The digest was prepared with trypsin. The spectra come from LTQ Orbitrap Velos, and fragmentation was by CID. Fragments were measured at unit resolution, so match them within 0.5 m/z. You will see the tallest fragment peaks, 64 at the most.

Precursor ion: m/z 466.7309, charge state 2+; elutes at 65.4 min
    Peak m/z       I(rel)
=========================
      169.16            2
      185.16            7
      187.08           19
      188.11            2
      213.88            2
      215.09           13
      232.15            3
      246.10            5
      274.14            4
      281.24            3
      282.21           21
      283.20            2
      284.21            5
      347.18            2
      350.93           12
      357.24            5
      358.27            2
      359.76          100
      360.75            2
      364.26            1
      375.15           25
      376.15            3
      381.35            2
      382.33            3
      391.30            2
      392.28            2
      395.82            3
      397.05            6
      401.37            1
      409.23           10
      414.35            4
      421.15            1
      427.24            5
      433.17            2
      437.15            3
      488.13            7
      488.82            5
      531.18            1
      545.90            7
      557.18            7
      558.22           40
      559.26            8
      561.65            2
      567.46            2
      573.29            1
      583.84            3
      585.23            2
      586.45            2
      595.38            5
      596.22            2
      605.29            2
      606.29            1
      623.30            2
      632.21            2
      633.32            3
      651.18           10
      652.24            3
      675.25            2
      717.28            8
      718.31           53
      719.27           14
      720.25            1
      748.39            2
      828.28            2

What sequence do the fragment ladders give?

At charge 2+, a precursor m/z of 466.7309 gives a neutral mass of 931.447 Da.

y series, read from the C-terminus, beginning at water plus a proton (19.018):
y 185.16: +166.14 = a stretch that the mass alone does not identify
y 282.21: +97.05 = P
y 558.22: +276.01 = perhaps E + F, or E + M(+15.99), or L/I + Y (order unknown)
y 718.31: +160.09 = C(+57.02)
Taking the last y ion from MH+ leaves 214.14 = perhaps D + V, or L/I + T (order unknown)

b series | from N-terminus | start H+ (1.007):
b2 215.09: +214.08 = perhaps D + V, or L/I + T (order unknown)
b3 375.15: +160.06 = C(+57.02)
b4 488.13: +112.98 = L/I
b5 651.18: +163.05 = Y
Between the last b ion and the whole peptide (MH+ - H2O): 263.26 = a stretch that the mass alone does not identify

Result: {214.08}C[+57.0215]LYP{166.14}, incomplete where a mass is shown. L = Leu or Ile.

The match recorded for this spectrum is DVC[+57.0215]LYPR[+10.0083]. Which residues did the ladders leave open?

214.08: DV, 214.095 by calculation
166.14: R[+10.0083], 166.109 by calculation
The peptide's calculated mass is 931.446 Da.

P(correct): 0.99
Fragment annotation:
185.16: y1
187.08: a2
215.09: b2
282.21: y2
357.24: b3-H2O
358.27: b3-H2O iso1
359.76: y5^2
375.15: b3
376.15: b3 iso1
409.23: y6^2
427.24: y3-H2O
488.13: b4
558.22: y4
559.26: y4 iso1
633.32: b5-H2O
651.18: b5
652.24: b5 iso1
718.31: y5
719.27: y5 iso1